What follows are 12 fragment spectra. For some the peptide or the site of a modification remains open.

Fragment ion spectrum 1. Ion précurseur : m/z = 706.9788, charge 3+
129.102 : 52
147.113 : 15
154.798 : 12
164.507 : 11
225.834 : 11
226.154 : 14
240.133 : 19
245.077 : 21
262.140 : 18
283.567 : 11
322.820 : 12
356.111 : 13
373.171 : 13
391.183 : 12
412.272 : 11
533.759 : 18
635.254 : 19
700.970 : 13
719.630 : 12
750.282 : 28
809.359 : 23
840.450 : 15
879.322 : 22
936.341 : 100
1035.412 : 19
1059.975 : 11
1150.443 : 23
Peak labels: 147.113 = y(1) +K | 262.140 = y(2) +D | 391.183 = y(3) +E | 635.254 = y(5) +DE | 750.282 = y(6) +D | 879.322 = y(7) +E | 936.341 = y(8) +G | 1035.412 = y(9) +V | 1150.443 = y(10) +D | 809.359 = y(14)++ | 245.077 = b(2) +ED | 840.450 = b(7) | 129.102 = y(1)-H2O | 373.171 = y(3)-H2O | 356.111 = b(3)-H2O | 533.759 = b(9)-H2O++ | 700.970 = precursor-H2O+++ | 226.154 = internal KP
ID: EDEKPKIEDVGEDDEEDK
Confidence: 99%
Precursor error: +1.0 ppm; Explained intensity: 80%; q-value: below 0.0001; Source protein: Heat shock protein 83 (LOC113496266, A0A7E5VSK5)

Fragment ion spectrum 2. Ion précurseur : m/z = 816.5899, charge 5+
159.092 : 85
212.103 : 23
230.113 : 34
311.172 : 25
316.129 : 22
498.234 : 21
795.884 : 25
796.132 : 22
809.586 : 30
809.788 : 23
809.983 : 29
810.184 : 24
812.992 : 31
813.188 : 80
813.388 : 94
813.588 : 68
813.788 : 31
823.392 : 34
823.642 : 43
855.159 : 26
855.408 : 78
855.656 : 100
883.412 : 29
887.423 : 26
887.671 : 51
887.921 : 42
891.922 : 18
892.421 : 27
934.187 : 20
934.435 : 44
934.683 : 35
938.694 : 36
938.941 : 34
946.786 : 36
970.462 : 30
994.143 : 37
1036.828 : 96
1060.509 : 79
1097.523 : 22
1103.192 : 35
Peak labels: 934.435 = y(8) | 891.922 = y(15)++ | 946.786 = y(23)+++ | 970.462 = y(24)+++ +A | 994.143 = y(25)+++ +A | 1036.828 = y(27)+++ +GA | 1060.509 = y(28)+++ +A | 1103.192 = y(29)+++ +Q | 230.113 = b(2) +QT | 212.103 = b(2)-H2O | 311.172 = b(3)-H2O | 498.234 = b(4)-NH3 | 812.992 = precursor-H2O^5 | 813.188 = precursor-NH3^5 | 316.129 = internal WE | 159.092 = imm W | 813.388 = precursor-NH3^5 isotope | 813.588 = precursor-NH3^5 2nd isotope | 813.788 = precursor-NH3^5 3rd isotope | 892.421 = y(15)++ isotope
ID: QTVWEQQAGAAAHYDRELIEGYEERITQLEGAC(cam)EK
Confidence: 90%
Precursor error: +0.1 ppm; Explained intensity: 56%; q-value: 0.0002; Source protein: Protein Spindly (LOC113495390, A0A7E5VNI9)

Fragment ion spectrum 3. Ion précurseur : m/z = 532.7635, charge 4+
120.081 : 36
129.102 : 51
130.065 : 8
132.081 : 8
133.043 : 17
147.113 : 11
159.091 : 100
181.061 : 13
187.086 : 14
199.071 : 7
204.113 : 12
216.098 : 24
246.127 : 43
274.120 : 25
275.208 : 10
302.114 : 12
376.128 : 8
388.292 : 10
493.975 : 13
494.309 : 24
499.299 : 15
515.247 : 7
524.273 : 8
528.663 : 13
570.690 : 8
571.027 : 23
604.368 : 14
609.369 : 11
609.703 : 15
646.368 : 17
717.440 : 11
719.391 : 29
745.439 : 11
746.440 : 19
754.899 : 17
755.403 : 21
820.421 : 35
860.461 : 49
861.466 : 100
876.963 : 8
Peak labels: 147.113 = y(1) +K | 275.208 = y(2) +K | 388.292 = y(3) +L | 604.368 = y(5) +SE | 719.391 = y(6) +D | 754.899 = y(12)++ | 820.421 = y(13)++ +M | 876.963 = y(14)++ +I | 216.098 = b(2) +SQ | 376.128 = b(3) +C(cam) | 129.102 = y(1)-H2O | 199.071 = b(2)-NH3 | 120.081 = imm F | 133.043 = imm C(cam) | 755.403 = y(12)++ isotope
ID: SQC(cam)IMC(cam)LRNFVDSELKK
Confidence: 99%
Precursor error: -1.2 ppm; Explained intensity: 34%; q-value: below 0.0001; Source protein: Zinc finger protein 11-like isoform X1 (LOC113505528, A0A7E5WTC7)

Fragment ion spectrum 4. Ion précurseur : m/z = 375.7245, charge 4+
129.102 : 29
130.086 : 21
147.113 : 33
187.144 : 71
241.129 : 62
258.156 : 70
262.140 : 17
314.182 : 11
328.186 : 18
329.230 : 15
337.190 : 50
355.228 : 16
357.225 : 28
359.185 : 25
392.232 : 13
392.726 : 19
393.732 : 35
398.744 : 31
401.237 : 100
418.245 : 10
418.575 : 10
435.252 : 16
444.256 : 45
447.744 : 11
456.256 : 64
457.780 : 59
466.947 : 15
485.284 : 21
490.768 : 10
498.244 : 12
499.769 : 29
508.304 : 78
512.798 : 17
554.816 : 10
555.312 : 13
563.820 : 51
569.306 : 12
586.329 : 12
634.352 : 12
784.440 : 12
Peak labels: 147.113 = y(1) +K | 262.140 = y(2) +D | 418.245 = y(3) +R | 401.237 = y(6)++ +LNR | 457.780 = y(7)++ +I | 508.304 = y(8)++ +T | 466.947 = y(11)+++ +RVQ | 258.156 = b(2) +TR | 357.225 = b(3) +V | 485.284 = b(4) +Q | 586.329 = b(5) +T | 129.102 = y(1)-H2O | 130.086 = y(1)-NH3 | 784.440 = y(6)-NH3 | 392.232 = y(6)-H2O++ | 392.726 = y(6)-NH3++ | 563.820 = y(9)-NH3++ | 241.129 = b(2)-NH3 | 569.306 = b(5)-NH3 | 329.230 = a(3)
ID: TRVQTILNRRDK
Confidence: 99%
Precursor error: -0.2 ppm; Explained intensity: 57%; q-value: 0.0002; Source protein: Spectrin beta chain, non-erythrocytic 1 isoform X1 (LOC113507246, A0A7E5WZP3)

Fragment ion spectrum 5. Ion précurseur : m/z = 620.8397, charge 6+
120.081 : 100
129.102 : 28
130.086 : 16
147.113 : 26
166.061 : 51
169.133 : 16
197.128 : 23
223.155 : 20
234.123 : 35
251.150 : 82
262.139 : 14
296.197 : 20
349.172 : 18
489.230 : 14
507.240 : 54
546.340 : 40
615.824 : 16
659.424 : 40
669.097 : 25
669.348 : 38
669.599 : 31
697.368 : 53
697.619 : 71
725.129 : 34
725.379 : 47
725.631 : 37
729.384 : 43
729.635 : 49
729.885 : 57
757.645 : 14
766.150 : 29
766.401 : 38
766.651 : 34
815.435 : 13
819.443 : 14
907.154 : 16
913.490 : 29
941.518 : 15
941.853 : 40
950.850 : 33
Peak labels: 147.113 = y(1) +K | 262.139 = y(2) +D | 349.172 = y(3) +S | 507.240 = y(5) +GT | 251.150 = b(2) +IH | 546.340 = b(5) +PVV | 659.424 = b(6) +L | 129.102 = y(1)-H2O | 130.086 = y(1)-NH3 | 489.230 = y(5)-H2O | 223.155 = a(2) | 296.197 = internal PVV | 120.081 = imm F
ID: IHPVVLFQIVDAYERRNADSHRVIGTLLGTSDK
Confidence: 60%
Competing matches: anything else, probability 40%

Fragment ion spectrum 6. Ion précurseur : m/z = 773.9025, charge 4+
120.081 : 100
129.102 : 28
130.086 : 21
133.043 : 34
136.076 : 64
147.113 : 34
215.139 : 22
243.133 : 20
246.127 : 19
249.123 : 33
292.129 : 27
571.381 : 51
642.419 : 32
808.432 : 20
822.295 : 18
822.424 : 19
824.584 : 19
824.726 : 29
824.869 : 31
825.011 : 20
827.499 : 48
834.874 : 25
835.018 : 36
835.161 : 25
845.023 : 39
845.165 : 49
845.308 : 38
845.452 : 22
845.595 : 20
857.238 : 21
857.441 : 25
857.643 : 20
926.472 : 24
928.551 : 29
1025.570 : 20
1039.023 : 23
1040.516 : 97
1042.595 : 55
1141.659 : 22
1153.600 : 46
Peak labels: 147.113 = y(1) +K | 571.381 = y(5) | 642.419 = y(6) +A | 827.499 = y(8) +GQ | 928.551 = y(9) +T | 1042.595 = y(10) +N | 1141.659 = y(11) +V | 926.472 = b(9) | 1040.516 = b(10) +N | 1153.600 = b(11) +I | 129.102 = y(1)-H2O | 130.086 = y(1)-NH3 | 1025.570 = y(10)-NH3 | 215.139 = internal TL | 292.129 = internal YQ | 120.081 = imm F | 133.043 = imm C(cam) | 136.076 = imm Y
ID: FAIIHGDTANIC(cam)ISFYQVNTGQAPTLLK
Confidence: 90%
Precursor error: +0.3 ppm; Explained intensity: 57%; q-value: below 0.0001; Source protein: Eukaryotic translation initiation factor 3 subunit B (LOC113494682, A0A7E5VL21)

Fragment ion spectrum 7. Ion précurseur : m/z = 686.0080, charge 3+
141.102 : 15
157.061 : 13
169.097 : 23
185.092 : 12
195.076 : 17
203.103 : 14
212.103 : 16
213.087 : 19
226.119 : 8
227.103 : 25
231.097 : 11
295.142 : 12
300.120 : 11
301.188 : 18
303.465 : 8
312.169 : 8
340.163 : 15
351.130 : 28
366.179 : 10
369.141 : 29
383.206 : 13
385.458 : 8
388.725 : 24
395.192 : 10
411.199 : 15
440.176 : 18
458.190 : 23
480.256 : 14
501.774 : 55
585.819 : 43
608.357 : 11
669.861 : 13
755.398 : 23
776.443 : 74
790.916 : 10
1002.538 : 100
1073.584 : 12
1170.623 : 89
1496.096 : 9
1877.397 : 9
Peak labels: 301.188 = y(3) +GPK | 608.357 = y(6) +HAV | 776.443 = y(8) +PA | 388.725 = y(8)++ | 1002.538 = y(10) +PE | 501.774 = y(10)++ | 1073.584 = y(11) +A | 1170.623 = y(12) +P | 585.819 = y(12)++ | 669.861 = y(14)++ +PA | 755.398 = y(17)++ +GGG | 790.916 = y(18)++ +A | 231.097 = b(2) +ET | 213.087 = b(2)-H2O | 300.120 = b(3)-H2O | 458.190 = b(5)-H2O | 203.103 = a(2) | 141.102 = internal PA-CO | 169.097 = internal PA | 212.103 = internal GGP | 226.119 = internal GPA | 227.103 = internal PE | 395.192 = internal PAPE
ID: ETSSAAGGGPAPAPEPAHAVGPK
Confidence: 90%
Precursor error: +0.0 ppm; Explained intensity: 73%; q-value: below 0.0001; Source protein: PHD and RING finger domain-containing protein 1-like (LOC113500189, A0A7E5W7U6)

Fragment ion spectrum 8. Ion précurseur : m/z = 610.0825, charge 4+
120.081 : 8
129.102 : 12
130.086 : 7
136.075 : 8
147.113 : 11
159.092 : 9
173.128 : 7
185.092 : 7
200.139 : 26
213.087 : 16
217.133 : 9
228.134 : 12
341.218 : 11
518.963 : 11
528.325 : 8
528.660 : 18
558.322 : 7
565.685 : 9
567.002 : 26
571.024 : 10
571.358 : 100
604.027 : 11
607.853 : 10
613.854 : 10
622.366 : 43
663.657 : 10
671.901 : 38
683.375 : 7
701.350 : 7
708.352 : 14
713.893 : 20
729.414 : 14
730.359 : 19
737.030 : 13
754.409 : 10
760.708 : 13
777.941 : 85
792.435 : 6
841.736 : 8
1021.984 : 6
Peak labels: 147.113 = y(1) +K | 622.366 = y(10)++ | 671.901 = y(11)++ +V | 729.414 = y(12)++ +D | 777.941 = y(13)++ +P | 518.963 = y(13)+++ | 228.134 = b(2) +NI | 341.218 = b(3) +L | 683.375 = b(6) +LDN | 754.409 = b(7) +A | 129.102 = y(1)-H2O | 130.086 = y(1)-NH3 | 613.854 = y(10)-NH3++ | 200.139 = a(2) | 185.092 = internal PD-CO | 213.087 = internal PD | 136.075 = imm Y
ID: NILLDNAEPDVPPVLYRRQSK
Confidence: 90%
Precursor error: -4.8 ppm; Explained intensity: 49%; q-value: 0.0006

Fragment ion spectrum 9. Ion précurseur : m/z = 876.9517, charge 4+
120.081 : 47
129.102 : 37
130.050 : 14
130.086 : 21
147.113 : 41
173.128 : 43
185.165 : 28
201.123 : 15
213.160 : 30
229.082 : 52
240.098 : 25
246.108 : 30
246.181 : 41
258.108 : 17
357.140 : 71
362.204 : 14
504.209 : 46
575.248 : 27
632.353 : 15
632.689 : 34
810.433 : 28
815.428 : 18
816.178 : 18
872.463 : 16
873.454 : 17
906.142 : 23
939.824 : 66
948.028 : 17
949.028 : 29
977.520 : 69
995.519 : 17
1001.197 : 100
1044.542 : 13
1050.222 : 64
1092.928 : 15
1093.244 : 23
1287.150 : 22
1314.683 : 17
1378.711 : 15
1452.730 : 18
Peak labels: 147.113 = y(1) +K | 246.181 = y(2) +V | 810.433 = y(20)+++ | 872.463 = y(21)+++ +W | 906.142 = y(22)+++ +T | 939.824 = y(23)+++ +T | 977.520 = y(24)+++ +L | 1001.197 = y(25)+++ +A | 1050.222 = y(26)+++ +F | 229.082 = b(2) +(ac)-GE | 357.140 = b(3) +Q | 504.209 = b(4) +F | 575.248 = b(5) +A | 129.102 = y(1)-H2O | 130.086 = y(1)-NH3 | 240.098 = internal EQ-H2O | 246.108 = internal SSA | 258.108 = internal EQ | 120.081 = imm F
ID: (ac)-GEQFALTTWPRHHNIFYRITSSAINFEVK
Confidence: 90%
Precursor error: +1.1 ppm; Explained intensity: 66%; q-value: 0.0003; Source protein: Uncharacterized protein LOC113496988 (LOC113496988, A0A7E5VVB0)

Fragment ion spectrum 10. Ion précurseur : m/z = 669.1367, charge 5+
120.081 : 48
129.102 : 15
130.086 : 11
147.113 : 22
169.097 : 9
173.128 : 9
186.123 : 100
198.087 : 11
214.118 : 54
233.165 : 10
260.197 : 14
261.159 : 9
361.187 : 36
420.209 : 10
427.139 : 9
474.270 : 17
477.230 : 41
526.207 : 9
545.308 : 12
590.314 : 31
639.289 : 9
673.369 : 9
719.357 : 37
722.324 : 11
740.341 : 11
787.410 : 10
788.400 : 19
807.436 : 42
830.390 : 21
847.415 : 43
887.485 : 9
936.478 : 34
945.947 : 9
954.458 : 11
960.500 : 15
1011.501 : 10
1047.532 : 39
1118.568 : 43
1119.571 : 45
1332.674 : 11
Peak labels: 147.113 = y(1) +K | 260.197 = y(2) +I | 807.436 = y(7) | 936.478 = y(8) +E | 427.139 = b(3) +EC(cam)H | 526.207 = b(4) +V | 639.289 = b(5) +L | 740.341 = b(6) +T | 954.458 = b(18)++ | 129.102 = y(1)-H2O | 130.086 = y(1)-NH3 | 945.947 = b(18)-NH3++ | 120.081 = imm F
ID: EC(cam)HVLTFNSGGAVADHLVLNTGLEGNNYVIK
Confidence: 90%
Precursor error: -1.2 ppm; Explained intensity: 27%; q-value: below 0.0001; Source protein: Protein purity of essence (LOC113494523, A0A7E5VK81)

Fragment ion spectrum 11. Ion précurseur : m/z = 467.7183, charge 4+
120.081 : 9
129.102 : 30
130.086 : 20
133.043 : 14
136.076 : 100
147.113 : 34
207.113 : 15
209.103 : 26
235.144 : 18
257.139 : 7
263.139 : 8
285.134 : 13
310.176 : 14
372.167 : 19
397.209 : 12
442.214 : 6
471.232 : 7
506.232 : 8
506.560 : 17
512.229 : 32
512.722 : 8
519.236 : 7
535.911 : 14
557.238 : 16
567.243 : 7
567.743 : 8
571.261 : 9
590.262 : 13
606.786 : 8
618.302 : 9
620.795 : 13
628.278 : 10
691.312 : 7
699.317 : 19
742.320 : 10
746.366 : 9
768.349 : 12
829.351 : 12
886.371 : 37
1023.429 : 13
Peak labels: 147.113 = y(1) +K | 310.176 = y(2) +Y | 397.209 = y(3) +S | 557.238 = y(4) +C(cam) | 628.278 = y(5) +A | 742.320 = y(6) +N | 829.351 = y(7) +S | 886.371 = y(8) +G | 1023.429 = y(9) +H | 699.317 = y(12)++ +FVQ | 535.911 = y(14)+++ +AH | 590.262 = y(15)+++ +Y | 263.139 = b(2) +VY | 471.232 = b(4) +AH | 618.302 = b(5) +F | 620.795 = b(11)++ | 129.102 = y(1)-H2O | 130.086 = y(1)-NH3 | 567.243 = y(10)-H2O++ | 235.144 = a(2) | 209.103 = internal AH | 257.139 = internal HF-CO | 285.134 = internal HF | 372.167 = internal YAH | 519.236 = internal YAHF | 120.081 = imm F | 133.043 = imm C(cam) | 136.076 = imm Y | 567.743 = y(10)-H2O++ isotope
ID: VYAHFVQHGSNAC(cam)SYK
Confidence: 99%
Precursor error: -1.6 ppm; Explained intensity: 80%; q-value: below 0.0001; Source protein: Sortilin-related receptor (LOC113495973, A0A7E5VR08)

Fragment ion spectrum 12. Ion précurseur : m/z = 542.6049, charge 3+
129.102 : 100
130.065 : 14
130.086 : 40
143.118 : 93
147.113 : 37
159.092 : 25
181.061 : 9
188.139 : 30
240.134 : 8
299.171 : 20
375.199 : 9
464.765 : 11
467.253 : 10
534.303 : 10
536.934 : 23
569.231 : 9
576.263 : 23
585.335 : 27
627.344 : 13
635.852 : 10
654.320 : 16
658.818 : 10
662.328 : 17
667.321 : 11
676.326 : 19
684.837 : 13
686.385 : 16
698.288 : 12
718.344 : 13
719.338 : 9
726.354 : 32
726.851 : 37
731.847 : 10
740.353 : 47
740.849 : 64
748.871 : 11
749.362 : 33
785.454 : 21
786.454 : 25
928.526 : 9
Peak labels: 147.113 = y(1) +K | 928.526 = y(8) | 464.765 = y(8)++ | 635.852 = y(10)++ +WR | 467.253 = y(11)+++ +E | 698.288 = b(5) | 576.263 = b(9)++ | 676.326 = b(11)++ +VT | 740.353 = b(12)++ +Q | 129.102 = y(1)-H2O | 130.086 = y(1)-NH3 | 534.303 = y(9)-NH3++ | 627.344 = y(10)-NH3++ | 667.321 = b(11)-H2O++ | 731.847 = b(12)-NH3++ | 536.934 = precursor-NH3+++ | 159.092 = imm W | 740.849 = b(12)++ isotope
ID: (pyro)-QDEWRPAERVTQK
Confidence: 90%
Precursor error: -1.8 ppm; Explained intensity: 50%; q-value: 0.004; Source protein: Titin isoform X1 (LOC113495447, A0A7E5VNR1)

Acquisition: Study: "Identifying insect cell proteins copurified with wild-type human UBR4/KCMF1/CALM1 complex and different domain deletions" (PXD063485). Sample source (organism): Trichoplusia ni. Conditions of this sample: strain: High Five cells; material: purified recombinant human UBR4/KCMF1/CALM1 complex with copurified insect proteins; extract: HisTrap affinity and size-exclusion purification. Proteolytic enzyme: trypsin. MS instrument: Orbitrap Exploris 480 | fragmentation: HCD.